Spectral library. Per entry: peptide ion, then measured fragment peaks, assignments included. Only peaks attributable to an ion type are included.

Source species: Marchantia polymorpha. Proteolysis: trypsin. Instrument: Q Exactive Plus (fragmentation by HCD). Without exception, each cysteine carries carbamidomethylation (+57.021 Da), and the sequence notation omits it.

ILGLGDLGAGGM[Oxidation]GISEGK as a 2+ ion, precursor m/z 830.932
129.102 | 16 (y1-H2O),
143.118 | 13 (int LG-CO),
147.112 | 11 (y1),
171.112 | 16 (int LG),
199.180 | 55 (a2),
204.134 | 28 (y2),
227.175 | 42 (b2),
228.134 | 8 (int GLG),
284.196 | 81 (b3),
286.138 | 11 (int LGD),
315.166 | 6 (y3-H2O),
333.177 | 9 (y3),
341.217 | 11 (int LGLG),
343.161 | 23 (int GLGD),
369.285 | 23 (a4),
397.278 | 8 (b4),
420.208 | 45 (y4),
541.332 | 8 (a6),
551.321 | 10 (b6-H2O),
569.328 | 22 (b6),
590.313 | 16 (y6),
654.413 | 8 (a7),
682.412 | 6 (b7),
689.337 | 7 (y15++),
708.843 | 7 (y16-H2O++),
717.848 | 18 (y16++),
774.388 | 12 (y17++),
794.368 | 14 (y8),
851.390 | 53 (y9),
858.433 | 10 (y10-CH4SO),
915.449 | 31 (y11-CH4SO),
922.427 | 28 (y10),
979.448 | 100 (y11),
1028.534 | 11 (y12-CH4SO),
1092.534 | 32 (y12),
1143.560 | 7 (y13-CH4SO),
1200.585 | 28 (y14-CH4SO),
1207.560 | 15 (y13),
1264.580 | 64 (y14),
1370.693 | 13 (y16-CH4SO),
1434.689 | 32 (y16)
Confidence: high, 99%